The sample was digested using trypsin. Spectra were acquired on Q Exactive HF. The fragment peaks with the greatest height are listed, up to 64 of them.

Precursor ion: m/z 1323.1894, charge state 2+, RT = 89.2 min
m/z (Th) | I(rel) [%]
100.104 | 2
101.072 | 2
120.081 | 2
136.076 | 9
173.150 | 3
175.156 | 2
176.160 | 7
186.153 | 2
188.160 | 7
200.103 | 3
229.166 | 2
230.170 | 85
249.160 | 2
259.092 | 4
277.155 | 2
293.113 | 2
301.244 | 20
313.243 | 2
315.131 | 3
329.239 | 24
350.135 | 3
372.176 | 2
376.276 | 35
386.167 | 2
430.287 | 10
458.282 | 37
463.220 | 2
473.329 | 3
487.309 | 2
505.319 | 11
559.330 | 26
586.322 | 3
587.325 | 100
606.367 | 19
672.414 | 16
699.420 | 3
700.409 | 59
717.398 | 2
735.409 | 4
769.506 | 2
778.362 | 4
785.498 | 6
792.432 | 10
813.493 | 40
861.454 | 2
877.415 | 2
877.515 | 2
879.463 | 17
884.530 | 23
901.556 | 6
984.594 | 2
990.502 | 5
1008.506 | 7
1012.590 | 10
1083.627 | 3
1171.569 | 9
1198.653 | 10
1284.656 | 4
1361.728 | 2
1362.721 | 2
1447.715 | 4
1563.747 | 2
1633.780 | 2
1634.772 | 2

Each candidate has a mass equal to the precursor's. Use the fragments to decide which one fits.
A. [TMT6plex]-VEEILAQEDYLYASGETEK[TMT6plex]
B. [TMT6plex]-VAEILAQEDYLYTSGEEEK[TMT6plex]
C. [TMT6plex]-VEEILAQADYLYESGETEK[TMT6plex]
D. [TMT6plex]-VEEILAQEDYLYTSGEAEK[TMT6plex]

(C)

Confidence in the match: 0.99
What each peak is: 101.07 -> Imm-Q, 136.08 -> Imm-Y, 200.10 -> internal AQ, 230.17 -> cleaved tag, 249.16 -> internal YL-CO, 259.09 -> internal EE, 277.16 -> internal YL, 293.11 -> internal YE, 301.24 -> a1, 315.13 -> internal QAD, 329.24 -> b1, 350.14 -> internal ADY, 372.18 -> internal EEI, 376.28 -> y1, 386.17 -> internal AQAD, 430.29 -> a2, 458.28 -> b2, 463.22 -> internal ADYL, 487.31 -> y2-H2O, 505.32 -> y2, 559.33 -> a3, 587.33 -> b3, 606.37 -> y3, 672.41 -> a4, 700.41 -> b4, 717.40 -> y4-H2O, 735.41 -> y4, 785.50 -> a5, 792.43 -> y5, 813.49 -> b5, 861.45 -> y6-H2O, 879.46 -> y6, 884.53 -> b6, 984.59 -> a7, 990.50 -> y7-H2O, 1008.51 -> y7, 1012.59 -> b7, 1083.63 -> b8, 1171.57 -> y8, 1198.65 -> b9, 1284.66 -> y9, 1361.73 -> b10, 1362.72 -> b10 isotope, 1447.72 -> y10, 1633.78 -> y12, 1634.77 -> y12 isotope